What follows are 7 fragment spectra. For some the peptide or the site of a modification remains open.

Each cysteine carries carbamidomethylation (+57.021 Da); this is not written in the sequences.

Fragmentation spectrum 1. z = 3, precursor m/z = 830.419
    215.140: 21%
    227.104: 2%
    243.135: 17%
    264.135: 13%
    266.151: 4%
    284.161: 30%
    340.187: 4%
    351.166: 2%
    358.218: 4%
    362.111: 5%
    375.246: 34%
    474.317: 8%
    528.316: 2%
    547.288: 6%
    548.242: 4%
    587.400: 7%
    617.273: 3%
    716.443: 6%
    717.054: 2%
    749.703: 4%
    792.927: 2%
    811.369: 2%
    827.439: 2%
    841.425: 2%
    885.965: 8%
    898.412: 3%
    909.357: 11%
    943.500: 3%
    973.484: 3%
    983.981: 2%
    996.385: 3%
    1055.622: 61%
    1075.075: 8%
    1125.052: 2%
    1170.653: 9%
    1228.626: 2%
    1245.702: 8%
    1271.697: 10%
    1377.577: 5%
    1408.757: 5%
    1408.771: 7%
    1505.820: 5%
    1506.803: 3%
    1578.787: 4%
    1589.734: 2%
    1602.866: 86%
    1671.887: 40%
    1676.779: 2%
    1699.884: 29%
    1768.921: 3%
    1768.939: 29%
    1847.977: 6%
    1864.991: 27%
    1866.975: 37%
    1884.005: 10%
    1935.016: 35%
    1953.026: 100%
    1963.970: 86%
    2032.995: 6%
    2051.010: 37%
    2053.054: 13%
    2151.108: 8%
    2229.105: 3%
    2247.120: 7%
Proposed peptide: LEPVSPPS[Phospho]PPHTDPELELVPPR[Label:13C(6)] - about even, 50%; else LEPVS[Phospho]PPSPPHTDPELELVPPR[Label:13C(6)] - about even, 45%
Organism: Homo sapiens
Ions assigned under the best match:
    215.140: 21% a2
    227.104: 2% int(EP)
    243.135: 17% b2
    264.135: 13% unknown
    266.151: 4% int(PVS-H2O)
    284.161: 30% int(PVS)
    340.187: 4% b3
    351.166: 2% unknown
    358.218: 4% y3-NH3
    362.111: 5% int(PPS[Phospho])
    375.246: 34% y3
    474.317: 8% y4
    528.316: 2% y9++
    547.288: 6% unknown
    548.242: 4% unknown
    587.400: 7% y5
    617.273: 3% unknown
    716.443: 6% y6
    717.054: 2% unknown
    749.703: 4% unknown
    792.927: 2% y14-H2O++
    811.369: 2% unknown
    827.439: 2% unknown
    841.425: 2% unknown
    885.965: 8% unknown
    898.412: 3% unknown
    909.357: 11% unknown
    943.500: 3% unknown
    973.484: 3% y17-H2O++
    983.981: 2% unknown
    996.385: 3% unknown
    1055.622: 61% y9
    1075.075: 8% y20-H3PO4++
    1125.052: 2% unknown
    1170.653: 9% y10
    1228.626: 2% unknown
    1245.702: 8% unknown
    1271.697: 10% y11
    1377.577: 5% unknown
    1408.757: 5% y12
    1408.771: 7% unknown
    1505.820: 5% y13
    1506.803: 3% unknown
    1578.787: 4% unknown
    1589.734: 2% unknown
    1602.866: 86% y14
    1671.887: 40% y15-H3PO4
    1676.779: 2% unknown
    1699.884: 29% unknown
    1768.921: 3% unknown
    1768.939: 29% y16-H3PO4
    1847.977: 6% unknown
    1864.991: 27% unknown
    1866.975: 37% unknown
    1884.005: 10% unknown
    1935.016: 35% unknown
    1953.026: 100% y18-H3PO4
    1963.970: 86% y17
    2032.995: 6% y18-H2O
    2051.010: 37% y18
    2053.054: 13% unknown
    2151.108: 8% unknown
    2229.105: 3% y20-H2O
    2247.120: 7% y20

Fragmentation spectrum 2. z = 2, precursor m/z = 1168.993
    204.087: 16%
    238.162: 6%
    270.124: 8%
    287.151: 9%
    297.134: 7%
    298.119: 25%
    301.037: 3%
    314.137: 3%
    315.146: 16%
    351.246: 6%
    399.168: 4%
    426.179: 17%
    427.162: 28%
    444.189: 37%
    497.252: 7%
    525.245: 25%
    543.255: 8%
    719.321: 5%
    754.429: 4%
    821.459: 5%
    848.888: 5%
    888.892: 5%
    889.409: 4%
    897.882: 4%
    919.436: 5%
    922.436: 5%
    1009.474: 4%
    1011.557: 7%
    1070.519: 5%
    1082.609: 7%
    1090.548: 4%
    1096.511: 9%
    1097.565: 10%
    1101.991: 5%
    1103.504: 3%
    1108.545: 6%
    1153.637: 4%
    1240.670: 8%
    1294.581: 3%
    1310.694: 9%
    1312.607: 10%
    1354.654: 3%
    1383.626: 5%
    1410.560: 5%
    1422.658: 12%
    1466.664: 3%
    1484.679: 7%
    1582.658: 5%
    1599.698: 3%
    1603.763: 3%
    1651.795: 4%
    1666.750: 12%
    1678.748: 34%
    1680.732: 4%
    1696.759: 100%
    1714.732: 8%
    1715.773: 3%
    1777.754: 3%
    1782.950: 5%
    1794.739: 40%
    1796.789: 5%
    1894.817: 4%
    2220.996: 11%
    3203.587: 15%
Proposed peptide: QWEVPDTASECDSLNSS[Phospho]IGR[Label:13C(6)] - more likely than not, 65%; else QWEVPDTASECDSLNS[Phospho]SIGR[Label:13C(6)] - less likely, 30%
Organism: Homo sapiens
Ions assigned under the best match:
    204.087: 16% unknown
    238.162: 6% y2
    270.124: 8% unknown
    287.151: 9% a2
    297.134: 7% b2-H2O
    298.119: 25% b2-NH3
    301.037: 3% unknown
    314.137: 3% int(PDT)
    315.146: 16% b2
    351.246: 6% y3
    399.168: 4% unknown
    426.179: 17% b3-H2O
    427.162: 28% b3-NH3
    444.189: 37% b3
    497.252: 7% unknown
    525.245: 25% b4-H2O
    543.255: 8% b4
    719.321: 5% y6
    754.429: 4% unknown
    821.459: 5% y8-H3PO4
    848.888: 5% y16-H3PO4++
    888.892: 5% unknown
    889.409: 4% unknown
    897.882: 4% unknown
    919.436: 5% y8
    922.436: 5% unknown
    1009.474: 4% unknown
    1011.557: 7% unknown
    1070.519: 5% unknown
    1082.609: 7% unknown
    1090.548: 4% unknown
    1096.511: 9% y10-H3PO4
    1097.565: 10% unknown
    1101.991: 5% unknown
    1103.504: 3% unknown
    1108.545: 6% unknown
    1153.637: 4% unknown
    1240.670: 8% unknown
    1294.581: 3% unknown
    1310.694: 9% unknown
    1312.607: 10% unknown
    1354.654: 3% unknown
    1383.626: 5% y13-H3PO4
    1410.560: 5% y12
    1422.658: 12% unknown
    1466.664: 3% unknown
    1484.679: 7% y14-H3PO4
    1582.658: 5% y14
    1599.698: 3% y15-H3PO4
    1603.763: 3% unknown
    1651.795: 4% unknown
    1666.750: 12% unknown
    1678.748: 34% unknown
    1680.732: 4% unknown
    1696.759: 100% y16-H3PO4
    1714.732: 8% unknown
    1715.773: 3% unknown
    1777.754: 3% unknown
    1782.950: 5% unknown
    1794.739: 40% y16
    1796.789: 5% unknown
    1894.817: 4% unknown
    2220.996: 11% unknown
    3203.587: 15% unknown

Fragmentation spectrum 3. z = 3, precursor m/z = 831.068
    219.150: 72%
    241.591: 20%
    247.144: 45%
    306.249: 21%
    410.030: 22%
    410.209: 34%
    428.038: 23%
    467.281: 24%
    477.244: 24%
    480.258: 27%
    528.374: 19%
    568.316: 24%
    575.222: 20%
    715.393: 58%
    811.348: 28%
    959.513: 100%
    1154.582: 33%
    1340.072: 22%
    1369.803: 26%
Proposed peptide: FVYFLPS[Phospho]PVNSSNPFFTSQTK[Label:2H(4)] - about even, 60%; else FVYFLPSPVNS[Phospho]SNPFFTSQTK[Label:2H(4)] - less likely, 15%; else FVYFLPSPVNSS[Phospho]NPFFTSQTK[Label:2H(4)] - less likely, 10%
Organism: Homo sapiens
Ions assigned under the best match:
    219.150: 72% a2
    241.591: 20% unknown
    247.144: 45% b2
    306.249: 21% unknown
    410.030: 22% unknown
    410.209: 34% b3
    428.038: 23% unknown
    467.281: 24% y4
    477.244: 24% unknown
    480.258: 27% y8++
    528.374: 19% unknown
    568.316: 24% y5
    575.222: 20% int(PS[Phospho]PVN)
    715.393: 58% y6
    811.348: 28% unknown
    959.513: 100% y8
    1154.582: 33% unknown
    1340.072: 22% unknown
    1369.803: 26% unknown

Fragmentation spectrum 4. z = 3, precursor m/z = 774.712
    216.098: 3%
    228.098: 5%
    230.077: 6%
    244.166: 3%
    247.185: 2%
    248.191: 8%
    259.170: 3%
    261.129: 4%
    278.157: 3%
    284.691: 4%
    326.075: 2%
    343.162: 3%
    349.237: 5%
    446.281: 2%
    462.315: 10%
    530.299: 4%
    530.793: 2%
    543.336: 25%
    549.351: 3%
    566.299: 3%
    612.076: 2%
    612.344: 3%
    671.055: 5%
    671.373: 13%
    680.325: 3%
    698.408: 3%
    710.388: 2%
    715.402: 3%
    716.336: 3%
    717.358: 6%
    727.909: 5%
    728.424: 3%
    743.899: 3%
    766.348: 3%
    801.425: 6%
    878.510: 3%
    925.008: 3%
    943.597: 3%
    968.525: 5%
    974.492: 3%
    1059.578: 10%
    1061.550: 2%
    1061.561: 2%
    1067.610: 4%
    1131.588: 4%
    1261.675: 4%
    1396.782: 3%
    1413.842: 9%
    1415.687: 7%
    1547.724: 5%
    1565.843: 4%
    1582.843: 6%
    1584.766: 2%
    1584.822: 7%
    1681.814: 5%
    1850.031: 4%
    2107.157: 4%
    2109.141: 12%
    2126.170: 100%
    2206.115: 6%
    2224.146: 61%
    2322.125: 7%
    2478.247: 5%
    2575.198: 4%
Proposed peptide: DR[Label:13C(6)]PVS[Phospho]QPSLVGS[Phospho]K[Label:2H(4)]EEPPPAR[Label:13C(6)] - more likely than not, 75%; else DR[Label:13C(6)]PVSQPS[Phospho]LVGS[Phospho]K[Label:2H(4)]EEPPPAR[Label:13C(6)] - less likely, 15%
Organism: Homo sapiens
Ions assigned under the best match:
    216.098: 3% unknown
    228.098: 5% unknown
    230.077: 6% unknown
    244.166: 3% unknown
    247.185: 2% unknown
    248.191: 8% unknown
    259.170: 3% unknown
    261.129: 4% b2-NH3
    278.157: 3% b2
    284.691: 4% unknown
    326.075: 2% unknown
    343.162: 3% unknown
    349.237: 5% unknown
    446.281: 2% y4
    462.315: 10% unknown
    530.299: 4% y10-H3PO4++
    530.793: 2% unknown
    543.336: 25% y5
    549.351: 3% unknown
    566.299: 3% unknown
    612.076: 2% unknown
    612.344: 3% unknown
    671.055: 5% unknown
    671.373: 13% unknown
    680.325: 3% unknown
    698.408: 3% unknown
    710.388: 2% unknown
    715.402: 3% unknown
    716.336: 3% unknown
    717.358: 6% unknown
    727.909: 5% unknown
    728.424: 3% y14-H3PO4++
    743.899: 3% unknown
    766.348: 3% unknown
    801.425: 6% y7
    878.510: 3% unknown
    925.008: 3% unknown
    943.597: 3% unknown
    968.525: 5% b9-H3PO4
    974.492: 3% unknown
    1059.578: 10% y10-H3PO4
    1061.550: 2% unknown
    1061.561: 2% unknown
    1067.610: 4% b10-H3PO4
    1131.588: 4% unknown
    1261.675: 4% unknown
    1396.782: 3% unknown
    1413.842: 9% unknown
    1415.687: 7% unknown
    1547.724: 5% unknown
    1565.843: 4% unknown
    1582.843: 6% unknown
    1584.766: 2% unknown
    1584.822: 7% unknown
    1681.814: 5% b15-H3PO4
    1850.031: 4% unknown
    2107.157: 4% unknown
    2109.141: 12% y19-H3PO4
    2126.170: 100% unknown
    2206.115: 6% unknown
    2224.146: 61% unknown
    2322.125: 7% precursor
    2478.247: 5% unknown
    2575.198: 4% unknown

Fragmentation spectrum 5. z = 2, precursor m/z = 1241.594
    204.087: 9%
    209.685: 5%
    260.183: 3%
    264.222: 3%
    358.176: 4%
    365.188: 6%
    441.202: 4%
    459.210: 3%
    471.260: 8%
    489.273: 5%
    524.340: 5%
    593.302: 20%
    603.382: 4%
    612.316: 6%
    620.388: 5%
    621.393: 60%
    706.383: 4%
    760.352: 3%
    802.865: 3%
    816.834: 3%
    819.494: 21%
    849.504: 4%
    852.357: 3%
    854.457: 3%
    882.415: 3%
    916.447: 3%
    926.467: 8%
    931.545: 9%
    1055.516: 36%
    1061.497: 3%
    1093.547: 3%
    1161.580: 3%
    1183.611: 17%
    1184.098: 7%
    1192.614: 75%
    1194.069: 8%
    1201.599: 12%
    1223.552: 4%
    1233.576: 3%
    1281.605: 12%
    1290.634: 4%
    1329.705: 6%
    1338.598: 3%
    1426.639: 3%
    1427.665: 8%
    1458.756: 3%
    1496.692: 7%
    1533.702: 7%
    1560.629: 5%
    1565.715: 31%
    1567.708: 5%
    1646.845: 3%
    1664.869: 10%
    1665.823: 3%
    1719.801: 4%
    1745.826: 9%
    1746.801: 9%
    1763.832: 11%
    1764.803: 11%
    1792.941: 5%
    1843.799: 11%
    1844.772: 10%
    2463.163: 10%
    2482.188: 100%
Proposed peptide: R[Label:13C(6)]SDLDLGYEPEGSAS[Phospho]PTPPYLK[Label:2H(4)] - almost certain, 98%
Formula: C100[13C]6H159[2H]4N26O40P; Organism: Homo sapiens; Residues the ladder does not order: R1-D3, L4-D5, P10-E11, G12-A14, P16-T17, P19-Y20, L21-K22
Ions assigned:
    204.087: 9% unknown
    209.685: 5% unknown
    260.183: 3% unknown
    264.222: 3% y2
    358.176: 4% int(PPY)
    365.188: 6% b3
    441.202: 4% unknown
    459.210: 3% unknown
    471.260: 8% int(PPYL)
    489.273: 5% unknown
    524.340: 5% y4
    593.302: 20% b5
    603.382: 4% unknown
    612.316: 6% unknown
    620.388: 5% unknown
    621.393: 60% y5
    706.383: 4% b6
    760.352: 3% unknown
    802.865: 3% unknown
    816.834: 3% unknown
    819.494: 21% y7
    849.504: 4% unknown
    852.357: 3% unknown
    854.457: 3% unknown
    882.415: 3% b17-H3PO4++
    916.447: 3% unknown
    926.467: 8% b8
    931.545: 9% unknown
    1055.516: 36% b9
    1061.497: 3% unknown
    1093.547: 3% unknown
    1161.580: 3% unknown
    1183.611: 17% unknown
    1184.098: 7% unknown
    1192.614: 75% precursor-H3PO4++
    1194.069: 8% unknown
    1201.599: 12% y11
    1223.552: 4% unknown
    1233.576: 3% unknown
    1281.605: 12% b11
    1290.634: 4% unknown
    1329.705: 6% y13-H3PO4
    1338.598: 3% unknown
    1426.639: 3% unknown
    1427.665: 8% y13
    1458.756: 3% y14-H3PO4
    1496.692: 7% b14
    1533.702: 7% unknown
    1560.629: 5% unknown
    1565.715: 31% b15-H3PO4
    1567.708: 5% unknown
    1646.845: 3% unknown
    1664.869: 10% unknown
    1665.823: 3% unknown
    1719.801: 4% y15
    1745.826: 9% unknown
    1746.801: 9% unknown
    1763.832: 11% b17-H3PO4
    1764.803: 11% unknown
    1792.941: 5% unknown
    1843.799: 11% b17-H2O
    1844.772: 10% b17-NH3
    2463.163: 10% unknown
    2482.188: 100% precursor

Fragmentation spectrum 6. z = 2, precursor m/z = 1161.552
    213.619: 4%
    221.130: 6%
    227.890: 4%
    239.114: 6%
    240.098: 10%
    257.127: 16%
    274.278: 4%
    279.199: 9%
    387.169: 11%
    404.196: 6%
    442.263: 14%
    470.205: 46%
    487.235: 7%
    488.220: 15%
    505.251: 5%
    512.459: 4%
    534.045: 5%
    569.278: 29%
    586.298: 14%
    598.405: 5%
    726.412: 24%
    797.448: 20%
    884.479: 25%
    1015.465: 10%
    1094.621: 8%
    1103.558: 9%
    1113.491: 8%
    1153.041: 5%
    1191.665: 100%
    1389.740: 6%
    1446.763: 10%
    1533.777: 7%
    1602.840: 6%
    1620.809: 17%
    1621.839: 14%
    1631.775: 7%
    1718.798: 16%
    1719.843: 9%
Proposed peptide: QQFTVSSGES[Phospho]PPLSAGNIYQK[Label:2H(4)] - almost certain, 98%
Formula: C98H149[2H]4N26O37P; Organism: Homo sapiens; Residues the ladder does not order: S7-S10, P12-L13, G16-I18, Q20-K21
Ions assigned:
    213.619: 4% unknown
    221.130: 6% unknown
    227.890: 4% unknown
    239.114: 6% b2-H2O
    240.098: 10% b2-NH3
    257.127: 16% b2
    274.278: 4% unknown
    279.199: 9% y2
    387.169: 11% b3-NH3
    404.196: 6% b3
    442.263: 14% y3
    470.205: 46% unknown
    487.235: 7% b4-H2O
    488.220: 15% b4-NH3
    505.251: 5% b4
    512.459: 4% unknown
    534.045: 5% unknown
    569.278: 29% unknown
    586.298: 14% b5-H2O
    598.405: 5% unknown
    726.412: 24% y6
    797.448: 20% y7
    884.479: 25% y8
    1015.465: 10% unknown
    1094.621: 8% y10
    1103.558: 9% unknown
    1113.491: 8% unknown
    1153.041: 5% precursor-NH3++
    1191.665: 100% y11
    1389.740: 6% y13-H3PO4
    1446.763: 10% y14-H3PO4
    1533.777: 7% y15-H3PO4
    1602.840: 6% unknown
    1620.809: 17% y16-H3PO4
    1621.839: 14% unknown
    1631.775: 7% y15
    1718.798: 16% y16
    1719.843: 9% unknown

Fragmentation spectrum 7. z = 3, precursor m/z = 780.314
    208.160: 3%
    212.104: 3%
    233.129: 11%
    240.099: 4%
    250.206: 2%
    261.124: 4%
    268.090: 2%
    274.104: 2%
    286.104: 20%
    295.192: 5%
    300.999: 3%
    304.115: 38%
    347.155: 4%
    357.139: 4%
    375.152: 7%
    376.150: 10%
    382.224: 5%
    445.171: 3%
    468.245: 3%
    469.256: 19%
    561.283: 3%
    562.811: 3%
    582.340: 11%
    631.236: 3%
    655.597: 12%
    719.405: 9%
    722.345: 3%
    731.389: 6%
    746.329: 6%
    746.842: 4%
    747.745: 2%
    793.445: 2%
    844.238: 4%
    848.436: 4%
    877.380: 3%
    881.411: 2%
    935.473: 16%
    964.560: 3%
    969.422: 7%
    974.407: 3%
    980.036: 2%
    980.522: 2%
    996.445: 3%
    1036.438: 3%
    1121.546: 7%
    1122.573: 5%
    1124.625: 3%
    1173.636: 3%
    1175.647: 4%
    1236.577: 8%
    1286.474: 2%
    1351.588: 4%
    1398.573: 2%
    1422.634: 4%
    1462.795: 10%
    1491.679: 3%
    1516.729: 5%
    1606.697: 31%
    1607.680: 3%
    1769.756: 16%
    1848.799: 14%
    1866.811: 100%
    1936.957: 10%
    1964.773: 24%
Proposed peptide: TSDAPYDS[Phospho]ADDWSEHISSSGK[Label:2H(4)] - almost certain, 99%
Formula: C94H132[2H]4N25O43P; Organism: Homo sapiens; Residues the ladder does not order: T1-D3, P5-S8, G20-K21
Ions assigned:
    208.160: 3% y2
    212.104: 3% unknown
    233.129: 11% int(PY-CO)
    240.099: 4% unknown
    250.206: 2% unknown
    261.124: 4% int(PY)
    268.090: 2% unknown
    274.104: 2% int(SDA)
    286.104: 20% b3-H2O
    295.192: 5% y3
    300.999: 3% unknown
    304.115: 38% b3
    347.155: 4% a4
    357.139: 4% b4-H2O
    375.152: 7% b4
    376.150: 10% int(PYD)
    382.224: 5% y4
    445.171: 3% unknown
    468.245: 3% y9++
    469.256: 19% y5
    561.283: 3% y10++
    562.811: 3% unknown
    582.340: 11% y6
    631.236: 3% unknown
    655.597: 12% unknown
    719.405: 9% y7
    722.345: 3% unknown
    731.389: 6% unknown
    746.329: 6% y14-H3PO4++
    746.842: 4% unknown
    747.745: 2% unknown
    793.445: 2% unknown
    844.238: 4% unknown
    848.436: 4% y8
    877.380: 3% unknown
    881.411: 2% unknown
    935.473: 16% y9
    964.560: 3% unknown
    969.422: 7% y18-H3PO4++
    974.407: 3% unknown
    980.036: 2% unknown
    980.522: 2% unknown
    996.445: 3% unknown
    1036.438: 3% unknown
    1121.546: 7% y10
    1122.573: 5% unknown
    1124.625: 3% unknown
    1173.636: 3% unknown
    1175.647: 4% unknown
    1236.577: 8% y11
    1286.474: 2% unknown
    1351.588: 4% y12
    1398.573: 2% unknown
    1422.634: 4% y13
    1462.795: 10% unknown
    1491.679: 3% y14-H3PO4
    1516.729: 5% unknown
    1606.697: 31% y15-H3PO4
    1607.680: 3% unknown
    1769.756: 16% y16-H3PO4
    1848.799: 14% unknown
    1866.811: 100% y17-H3PO4
    1936.957: 10% unknown
    1964.773: 24% y17

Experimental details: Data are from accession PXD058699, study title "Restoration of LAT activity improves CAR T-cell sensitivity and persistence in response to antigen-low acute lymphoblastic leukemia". The specimen is from Homo sapiens. The study asks why CD22BBz CAR T-cells respond poorly to antigen-low leukemia, using SILAC phosphoproteomics. CD22BBz CAR Jurkat cells were co-incubated for 15 minutes with NALM6 cells expressing wild-type or low CD22. Heavy and light CAR-Jurkat cells were mixed per replicate, with label-flip in two of four replicates. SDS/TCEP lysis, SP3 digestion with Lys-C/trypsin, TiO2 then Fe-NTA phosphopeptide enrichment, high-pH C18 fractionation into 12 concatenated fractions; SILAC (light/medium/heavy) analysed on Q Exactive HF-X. The protease here was trypsin. Analysis was carried out on Q Exactive HF-X. The peak lists were processed by MaxQuant, which moves fragments of known charge to their 1+ m/z.